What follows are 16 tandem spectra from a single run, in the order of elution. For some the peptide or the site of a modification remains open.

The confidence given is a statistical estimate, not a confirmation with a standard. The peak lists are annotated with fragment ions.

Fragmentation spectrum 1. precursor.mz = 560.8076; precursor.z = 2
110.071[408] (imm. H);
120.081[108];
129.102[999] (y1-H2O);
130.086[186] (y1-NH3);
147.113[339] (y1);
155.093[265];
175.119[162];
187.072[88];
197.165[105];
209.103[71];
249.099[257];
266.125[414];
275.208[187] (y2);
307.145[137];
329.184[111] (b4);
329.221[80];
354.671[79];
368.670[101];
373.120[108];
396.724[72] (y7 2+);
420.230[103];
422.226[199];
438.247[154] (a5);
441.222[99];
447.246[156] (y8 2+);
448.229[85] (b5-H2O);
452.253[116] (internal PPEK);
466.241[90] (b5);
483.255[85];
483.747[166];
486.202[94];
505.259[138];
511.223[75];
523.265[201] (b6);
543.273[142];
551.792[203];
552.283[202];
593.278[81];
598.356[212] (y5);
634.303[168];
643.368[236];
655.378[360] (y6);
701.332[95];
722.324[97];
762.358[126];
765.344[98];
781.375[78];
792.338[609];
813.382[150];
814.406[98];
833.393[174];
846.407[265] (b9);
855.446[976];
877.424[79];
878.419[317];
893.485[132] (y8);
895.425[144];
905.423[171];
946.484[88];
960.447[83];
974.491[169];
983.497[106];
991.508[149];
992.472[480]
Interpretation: GGITHGPPEKK (0.99)
Bond coverage: 6 of 10
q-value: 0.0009

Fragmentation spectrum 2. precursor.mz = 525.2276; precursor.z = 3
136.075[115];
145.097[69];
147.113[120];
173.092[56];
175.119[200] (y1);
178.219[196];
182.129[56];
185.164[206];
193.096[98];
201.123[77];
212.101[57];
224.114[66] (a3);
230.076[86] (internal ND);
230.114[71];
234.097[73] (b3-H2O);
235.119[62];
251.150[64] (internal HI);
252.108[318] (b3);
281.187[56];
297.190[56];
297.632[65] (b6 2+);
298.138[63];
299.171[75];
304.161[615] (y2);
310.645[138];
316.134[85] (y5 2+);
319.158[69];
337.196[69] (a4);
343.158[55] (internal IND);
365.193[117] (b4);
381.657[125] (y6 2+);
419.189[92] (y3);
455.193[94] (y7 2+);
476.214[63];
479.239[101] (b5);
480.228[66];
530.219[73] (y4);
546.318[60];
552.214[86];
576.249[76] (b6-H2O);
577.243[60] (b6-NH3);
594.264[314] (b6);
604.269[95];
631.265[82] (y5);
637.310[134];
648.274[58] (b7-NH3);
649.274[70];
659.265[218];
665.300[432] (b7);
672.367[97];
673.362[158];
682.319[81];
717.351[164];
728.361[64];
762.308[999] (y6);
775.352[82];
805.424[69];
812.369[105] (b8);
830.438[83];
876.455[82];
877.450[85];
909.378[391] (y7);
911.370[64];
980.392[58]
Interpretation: GGHINDAFMTE[Dehydrated]DER (0.45) or GGHINDAFMT[Dehydrated]EDER (0.35) or GGHINDAFMTED[Dehydrated]ER (0.05)
Localization is not certain.

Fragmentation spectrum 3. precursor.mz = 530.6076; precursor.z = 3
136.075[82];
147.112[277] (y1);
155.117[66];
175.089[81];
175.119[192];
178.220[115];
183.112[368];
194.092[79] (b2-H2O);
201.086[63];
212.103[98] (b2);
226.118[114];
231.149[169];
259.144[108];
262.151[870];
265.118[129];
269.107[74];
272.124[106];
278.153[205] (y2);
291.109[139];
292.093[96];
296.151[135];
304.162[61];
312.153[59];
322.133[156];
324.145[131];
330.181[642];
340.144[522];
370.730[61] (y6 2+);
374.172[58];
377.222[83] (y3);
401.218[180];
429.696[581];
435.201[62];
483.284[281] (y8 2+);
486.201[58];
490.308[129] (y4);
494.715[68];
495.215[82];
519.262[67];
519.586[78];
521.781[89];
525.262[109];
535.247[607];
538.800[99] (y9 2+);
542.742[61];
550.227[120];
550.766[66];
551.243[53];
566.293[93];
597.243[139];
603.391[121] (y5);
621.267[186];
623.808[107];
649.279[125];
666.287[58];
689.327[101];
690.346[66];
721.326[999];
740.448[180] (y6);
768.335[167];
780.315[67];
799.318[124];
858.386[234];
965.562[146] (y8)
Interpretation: NPNTSE[Dehydrated]PQHLLVMK (0.60) or NPNTS[Dehydrated]EPQHLLVMK (0.15) or NPNT[Dehydrated]SEPQHLLVMK (0.15)
Localization is not certain.

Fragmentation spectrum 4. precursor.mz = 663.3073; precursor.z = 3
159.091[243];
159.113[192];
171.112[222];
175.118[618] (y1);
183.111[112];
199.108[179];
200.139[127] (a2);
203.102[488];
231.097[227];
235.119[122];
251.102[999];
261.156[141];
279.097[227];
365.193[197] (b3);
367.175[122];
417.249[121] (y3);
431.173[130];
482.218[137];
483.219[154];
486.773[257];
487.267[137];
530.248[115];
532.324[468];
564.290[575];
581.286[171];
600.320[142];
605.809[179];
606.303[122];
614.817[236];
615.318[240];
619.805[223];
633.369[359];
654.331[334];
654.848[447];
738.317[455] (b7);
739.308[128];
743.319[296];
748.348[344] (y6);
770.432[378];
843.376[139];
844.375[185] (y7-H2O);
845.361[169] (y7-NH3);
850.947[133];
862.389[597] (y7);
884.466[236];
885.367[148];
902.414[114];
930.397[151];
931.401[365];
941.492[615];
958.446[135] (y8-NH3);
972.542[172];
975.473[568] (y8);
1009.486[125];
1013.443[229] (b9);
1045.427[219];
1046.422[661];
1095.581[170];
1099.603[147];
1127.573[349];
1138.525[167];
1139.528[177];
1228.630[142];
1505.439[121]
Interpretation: NLHSGDNFQLNDSEIER (0.90)
Bond coverage: 7 of 16
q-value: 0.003

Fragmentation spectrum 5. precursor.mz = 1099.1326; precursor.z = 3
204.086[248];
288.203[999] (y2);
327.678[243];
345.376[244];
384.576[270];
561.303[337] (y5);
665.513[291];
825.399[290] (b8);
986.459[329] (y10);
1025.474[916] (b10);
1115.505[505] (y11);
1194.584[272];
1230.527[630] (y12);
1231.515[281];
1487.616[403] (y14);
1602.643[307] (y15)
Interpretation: TAMSTPHVAEPAENEQDEQDEN[Ammonia-loss]GAEASADLR (0.35)

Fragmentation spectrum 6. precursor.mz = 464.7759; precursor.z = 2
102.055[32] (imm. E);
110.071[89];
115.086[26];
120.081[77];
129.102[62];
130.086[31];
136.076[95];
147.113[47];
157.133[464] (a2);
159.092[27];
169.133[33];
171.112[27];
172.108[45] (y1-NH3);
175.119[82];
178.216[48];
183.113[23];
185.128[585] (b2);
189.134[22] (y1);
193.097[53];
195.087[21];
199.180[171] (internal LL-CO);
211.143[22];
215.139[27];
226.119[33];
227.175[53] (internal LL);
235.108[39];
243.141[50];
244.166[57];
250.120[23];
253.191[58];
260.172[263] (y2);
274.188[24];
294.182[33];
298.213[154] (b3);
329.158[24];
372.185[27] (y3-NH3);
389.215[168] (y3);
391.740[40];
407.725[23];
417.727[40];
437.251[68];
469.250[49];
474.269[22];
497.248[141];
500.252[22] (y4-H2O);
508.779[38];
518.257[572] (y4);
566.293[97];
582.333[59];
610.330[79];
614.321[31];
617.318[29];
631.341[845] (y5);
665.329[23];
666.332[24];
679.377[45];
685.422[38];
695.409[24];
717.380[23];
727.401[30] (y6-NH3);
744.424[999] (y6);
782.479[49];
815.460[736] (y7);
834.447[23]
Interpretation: IALLEEAR[Methyl] (0.70) or LALLEEAR[Methyl] (0.20)
Mass alone cannot separate the I and L versions.

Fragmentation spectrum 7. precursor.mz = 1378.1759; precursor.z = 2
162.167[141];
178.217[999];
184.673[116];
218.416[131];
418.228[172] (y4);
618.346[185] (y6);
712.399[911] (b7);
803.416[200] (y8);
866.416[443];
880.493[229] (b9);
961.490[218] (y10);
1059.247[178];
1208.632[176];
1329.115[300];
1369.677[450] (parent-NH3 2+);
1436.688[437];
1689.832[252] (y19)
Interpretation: KGDGLQLPAADGAAASNAADSANASLVN[Deamidated]GK (0.50)

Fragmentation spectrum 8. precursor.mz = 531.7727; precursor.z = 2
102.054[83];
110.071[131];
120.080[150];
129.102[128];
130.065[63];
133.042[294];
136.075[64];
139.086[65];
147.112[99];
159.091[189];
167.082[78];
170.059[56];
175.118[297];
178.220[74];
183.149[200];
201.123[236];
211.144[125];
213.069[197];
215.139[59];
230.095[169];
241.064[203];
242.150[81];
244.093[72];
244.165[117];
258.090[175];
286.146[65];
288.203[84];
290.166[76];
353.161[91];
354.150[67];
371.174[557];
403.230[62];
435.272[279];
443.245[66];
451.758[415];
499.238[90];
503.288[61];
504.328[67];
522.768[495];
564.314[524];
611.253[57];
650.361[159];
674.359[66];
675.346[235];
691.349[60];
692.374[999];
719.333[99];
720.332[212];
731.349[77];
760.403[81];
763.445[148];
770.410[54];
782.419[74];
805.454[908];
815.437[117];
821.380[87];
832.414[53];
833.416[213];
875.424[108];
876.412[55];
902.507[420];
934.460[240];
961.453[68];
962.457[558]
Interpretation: no peptide assigned

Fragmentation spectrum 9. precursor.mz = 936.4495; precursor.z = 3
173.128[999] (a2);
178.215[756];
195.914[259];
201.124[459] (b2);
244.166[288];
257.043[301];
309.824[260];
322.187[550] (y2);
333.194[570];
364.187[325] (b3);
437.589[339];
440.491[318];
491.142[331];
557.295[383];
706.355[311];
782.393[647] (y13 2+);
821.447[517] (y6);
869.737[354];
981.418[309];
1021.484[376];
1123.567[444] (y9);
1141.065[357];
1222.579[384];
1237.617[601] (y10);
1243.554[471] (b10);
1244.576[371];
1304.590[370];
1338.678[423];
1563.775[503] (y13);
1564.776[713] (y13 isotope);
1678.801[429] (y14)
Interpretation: SLYYDMNKLDPQTNSSQIKEEFR at M+1 (0.90)
Bond coverage: 8 of 22
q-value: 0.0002

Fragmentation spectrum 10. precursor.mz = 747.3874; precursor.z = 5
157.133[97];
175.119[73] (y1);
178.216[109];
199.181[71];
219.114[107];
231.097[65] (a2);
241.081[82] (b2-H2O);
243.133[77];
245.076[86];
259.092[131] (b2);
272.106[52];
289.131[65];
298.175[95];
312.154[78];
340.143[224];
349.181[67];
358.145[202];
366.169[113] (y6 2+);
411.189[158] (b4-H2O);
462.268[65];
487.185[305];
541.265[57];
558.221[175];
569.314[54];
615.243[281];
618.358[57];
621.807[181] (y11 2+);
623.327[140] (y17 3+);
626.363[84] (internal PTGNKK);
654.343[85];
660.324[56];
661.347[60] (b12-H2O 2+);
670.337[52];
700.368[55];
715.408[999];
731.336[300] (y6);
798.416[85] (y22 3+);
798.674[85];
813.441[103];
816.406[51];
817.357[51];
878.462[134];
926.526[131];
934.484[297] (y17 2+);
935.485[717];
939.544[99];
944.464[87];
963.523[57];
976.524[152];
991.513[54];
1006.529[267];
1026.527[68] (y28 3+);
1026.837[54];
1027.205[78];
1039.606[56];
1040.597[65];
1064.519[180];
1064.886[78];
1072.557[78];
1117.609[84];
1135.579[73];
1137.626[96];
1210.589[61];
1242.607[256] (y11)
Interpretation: EEVAILDDNLVKGPEELPTGNKKPPGFLPTNEDR at M+1 (0.60)

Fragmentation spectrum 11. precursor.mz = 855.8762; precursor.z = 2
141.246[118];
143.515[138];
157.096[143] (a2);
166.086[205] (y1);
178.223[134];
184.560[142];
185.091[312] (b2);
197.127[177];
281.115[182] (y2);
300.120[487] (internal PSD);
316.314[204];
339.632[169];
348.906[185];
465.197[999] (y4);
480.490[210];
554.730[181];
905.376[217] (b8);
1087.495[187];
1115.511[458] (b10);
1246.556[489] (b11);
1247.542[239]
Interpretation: PSHFYTDGPLMPSDF (0.90)
Bond coverage: 6 of 14
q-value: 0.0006

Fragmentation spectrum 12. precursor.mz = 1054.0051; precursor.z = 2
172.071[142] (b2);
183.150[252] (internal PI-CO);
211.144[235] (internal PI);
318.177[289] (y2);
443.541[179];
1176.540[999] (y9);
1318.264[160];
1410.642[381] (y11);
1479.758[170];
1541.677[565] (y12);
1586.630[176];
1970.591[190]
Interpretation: NGAPIIMSFPHFYQADE[Methyl]R (0.30) or NGAPIIMSFPHFYQADER[Methyl] (0.10)
Localization is not certain.

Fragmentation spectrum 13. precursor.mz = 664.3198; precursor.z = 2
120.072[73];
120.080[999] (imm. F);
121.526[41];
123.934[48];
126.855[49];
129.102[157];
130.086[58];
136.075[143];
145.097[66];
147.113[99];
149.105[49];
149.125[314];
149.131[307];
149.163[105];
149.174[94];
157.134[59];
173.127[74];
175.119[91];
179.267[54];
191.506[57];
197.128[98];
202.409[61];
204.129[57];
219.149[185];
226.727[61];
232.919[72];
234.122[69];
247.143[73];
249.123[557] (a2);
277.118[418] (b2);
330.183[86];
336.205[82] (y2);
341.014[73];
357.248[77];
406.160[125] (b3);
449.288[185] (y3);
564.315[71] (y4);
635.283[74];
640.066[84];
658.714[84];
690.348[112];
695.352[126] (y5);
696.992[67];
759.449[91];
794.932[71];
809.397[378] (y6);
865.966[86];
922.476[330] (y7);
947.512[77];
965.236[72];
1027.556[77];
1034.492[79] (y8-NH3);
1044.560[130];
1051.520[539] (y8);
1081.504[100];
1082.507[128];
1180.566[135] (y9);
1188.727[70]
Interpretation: FEELNMDLFR[Methyl] (0.55) or FEELNMD[Methyl]LFR (0.10)
Localization is not certain.

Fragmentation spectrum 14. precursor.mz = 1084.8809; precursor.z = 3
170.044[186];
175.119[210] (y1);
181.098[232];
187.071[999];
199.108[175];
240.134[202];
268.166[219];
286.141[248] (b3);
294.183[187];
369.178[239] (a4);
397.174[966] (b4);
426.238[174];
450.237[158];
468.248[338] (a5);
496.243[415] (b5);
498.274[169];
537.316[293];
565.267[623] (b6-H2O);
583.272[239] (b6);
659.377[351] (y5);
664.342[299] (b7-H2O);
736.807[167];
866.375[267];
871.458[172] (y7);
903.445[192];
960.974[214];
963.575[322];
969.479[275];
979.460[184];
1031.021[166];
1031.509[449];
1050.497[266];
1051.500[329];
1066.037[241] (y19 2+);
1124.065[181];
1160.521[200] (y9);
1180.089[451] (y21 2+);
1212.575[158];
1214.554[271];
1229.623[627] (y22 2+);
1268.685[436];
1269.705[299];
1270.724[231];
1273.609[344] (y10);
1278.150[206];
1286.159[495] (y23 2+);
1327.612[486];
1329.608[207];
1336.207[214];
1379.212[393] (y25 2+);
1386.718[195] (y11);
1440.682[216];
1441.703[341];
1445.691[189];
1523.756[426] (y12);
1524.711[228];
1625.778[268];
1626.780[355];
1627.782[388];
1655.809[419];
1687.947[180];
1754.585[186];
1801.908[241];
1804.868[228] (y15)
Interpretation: EVGE[Dehydrated]VSVLVNNAGVVSGHHLLEC[Carbamidomethyl]PDELIER (0.60) or EVGEVS[Dehydrated]VLVNNAGVVSGHHLLEC[Carbamidomethyl]PDELIER (0.15) or E[Dehydrated]VGEVSVLVNNAGVVSGHHLLEC[Carbamidomethyl]PDELIER (0.10)
Localization is not certain.

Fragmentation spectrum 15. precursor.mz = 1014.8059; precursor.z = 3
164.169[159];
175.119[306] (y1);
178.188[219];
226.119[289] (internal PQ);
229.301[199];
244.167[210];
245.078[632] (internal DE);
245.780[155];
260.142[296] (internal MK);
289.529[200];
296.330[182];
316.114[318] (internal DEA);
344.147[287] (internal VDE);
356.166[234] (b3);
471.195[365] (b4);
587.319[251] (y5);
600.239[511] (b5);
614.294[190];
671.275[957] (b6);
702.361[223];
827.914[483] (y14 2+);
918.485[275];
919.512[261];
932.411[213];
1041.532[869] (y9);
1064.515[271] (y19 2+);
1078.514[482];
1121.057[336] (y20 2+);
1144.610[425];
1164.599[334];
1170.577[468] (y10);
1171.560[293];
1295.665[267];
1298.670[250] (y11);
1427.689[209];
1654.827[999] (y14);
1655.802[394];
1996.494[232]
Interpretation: C[Pyro-carbamidomethyl]IVDEAMLTGESVPQMKEPIEDLSPDR (0.40)

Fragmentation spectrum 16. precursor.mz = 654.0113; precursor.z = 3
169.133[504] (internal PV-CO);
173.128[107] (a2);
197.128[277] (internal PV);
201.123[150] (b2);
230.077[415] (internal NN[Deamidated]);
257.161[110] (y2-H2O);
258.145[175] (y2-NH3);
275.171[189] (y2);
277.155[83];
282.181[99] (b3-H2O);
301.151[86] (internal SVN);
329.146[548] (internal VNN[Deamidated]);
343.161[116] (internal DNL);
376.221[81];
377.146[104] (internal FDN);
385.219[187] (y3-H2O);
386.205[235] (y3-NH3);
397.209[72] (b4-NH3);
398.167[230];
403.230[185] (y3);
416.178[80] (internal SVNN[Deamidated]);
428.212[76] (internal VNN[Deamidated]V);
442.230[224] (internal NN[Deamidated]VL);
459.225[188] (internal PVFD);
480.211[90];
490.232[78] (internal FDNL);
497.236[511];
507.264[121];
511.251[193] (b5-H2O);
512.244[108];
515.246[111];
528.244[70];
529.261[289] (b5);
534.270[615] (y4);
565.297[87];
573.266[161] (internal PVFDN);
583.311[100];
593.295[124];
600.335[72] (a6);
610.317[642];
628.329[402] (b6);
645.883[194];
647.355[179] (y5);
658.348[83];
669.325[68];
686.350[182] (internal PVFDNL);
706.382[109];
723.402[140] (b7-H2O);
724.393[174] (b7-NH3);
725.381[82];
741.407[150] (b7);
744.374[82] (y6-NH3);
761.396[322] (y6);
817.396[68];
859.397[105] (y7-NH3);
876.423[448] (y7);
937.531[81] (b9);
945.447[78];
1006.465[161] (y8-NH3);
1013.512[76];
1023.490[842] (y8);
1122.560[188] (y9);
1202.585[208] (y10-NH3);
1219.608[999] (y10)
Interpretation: ISVNN[Deamidated]VLPVFDNLMQQK (0.55) or ISVN[Deamidated]NVLPVFDNLMQQK (0.45)
Localization is not certain.

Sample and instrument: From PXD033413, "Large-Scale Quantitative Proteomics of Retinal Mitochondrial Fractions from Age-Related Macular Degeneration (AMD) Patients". The sample material stems from Homo sapiens. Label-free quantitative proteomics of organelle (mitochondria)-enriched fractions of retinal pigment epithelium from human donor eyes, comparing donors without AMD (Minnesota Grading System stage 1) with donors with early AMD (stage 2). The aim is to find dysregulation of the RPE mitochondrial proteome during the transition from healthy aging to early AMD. The sample: material: retinal pigment epithelium, organelle-enriched fraction; clinical group: early AMD (Minnesota Grading System stage 2). Cleaved with trypsin. Instrument: Orbitrap Fusion Lumos.